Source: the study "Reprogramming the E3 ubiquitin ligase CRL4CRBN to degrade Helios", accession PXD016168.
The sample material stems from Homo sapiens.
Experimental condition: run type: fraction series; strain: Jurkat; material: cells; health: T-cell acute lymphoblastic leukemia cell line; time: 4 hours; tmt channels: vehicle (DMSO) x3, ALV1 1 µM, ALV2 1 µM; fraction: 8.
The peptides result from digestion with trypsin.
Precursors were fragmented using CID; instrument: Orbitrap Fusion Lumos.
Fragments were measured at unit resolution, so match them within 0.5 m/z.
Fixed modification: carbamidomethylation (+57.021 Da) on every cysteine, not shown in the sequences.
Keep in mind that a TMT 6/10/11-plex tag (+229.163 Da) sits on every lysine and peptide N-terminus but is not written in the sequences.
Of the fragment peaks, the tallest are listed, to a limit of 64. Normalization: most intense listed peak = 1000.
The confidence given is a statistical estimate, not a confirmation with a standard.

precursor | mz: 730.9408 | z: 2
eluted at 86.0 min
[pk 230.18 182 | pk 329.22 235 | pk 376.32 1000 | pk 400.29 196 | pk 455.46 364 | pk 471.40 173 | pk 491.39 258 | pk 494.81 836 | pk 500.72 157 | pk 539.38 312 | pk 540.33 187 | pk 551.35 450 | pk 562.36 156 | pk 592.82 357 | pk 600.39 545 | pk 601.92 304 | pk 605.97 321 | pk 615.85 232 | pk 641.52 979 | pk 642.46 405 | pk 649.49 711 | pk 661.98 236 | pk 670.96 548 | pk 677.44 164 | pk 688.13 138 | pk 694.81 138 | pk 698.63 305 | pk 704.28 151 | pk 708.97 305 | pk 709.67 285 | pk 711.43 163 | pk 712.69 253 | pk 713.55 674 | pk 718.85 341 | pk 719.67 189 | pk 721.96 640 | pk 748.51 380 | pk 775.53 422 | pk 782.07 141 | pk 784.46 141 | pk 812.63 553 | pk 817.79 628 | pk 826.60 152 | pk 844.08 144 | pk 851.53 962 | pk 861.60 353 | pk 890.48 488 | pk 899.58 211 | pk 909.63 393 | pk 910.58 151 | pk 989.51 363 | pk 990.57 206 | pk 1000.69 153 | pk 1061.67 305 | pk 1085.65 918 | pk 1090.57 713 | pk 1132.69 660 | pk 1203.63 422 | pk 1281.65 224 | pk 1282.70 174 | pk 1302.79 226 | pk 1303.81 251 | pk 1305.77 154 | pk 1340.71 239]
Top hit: VAAELVSADK [confident, 99%]
Calculated mass: 1459.8652 Da
Intensity explained: 35%
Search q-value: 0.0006
Source protein: Nuclear autoantigenic sperm protein (NASP, P49321)
Position in protein: 11-20
Protein's organism: Homo sapiens
Measured neutral mass: 1459.867 Da
Cleavage: one end was not made by the enzyme
Order not fixed by the main ion series: none
Peak assignments: 376.32 -> y1, 491.39 -> y2, 562.36 -> y3, 649.49 -> y4, 748.51 -> y5, 861.60 -> y6, 1061.67 -> y8, 1132.69 -> y9, 329.22 -> b1, 400.29 -> b2, 471.40 -> b3, 600.39 -> b4, 713.55 -> b5, 812.63 -> b6, 899.58 -> b7, 1085.65 -> b9, 721.96 -> p-H2O(2+)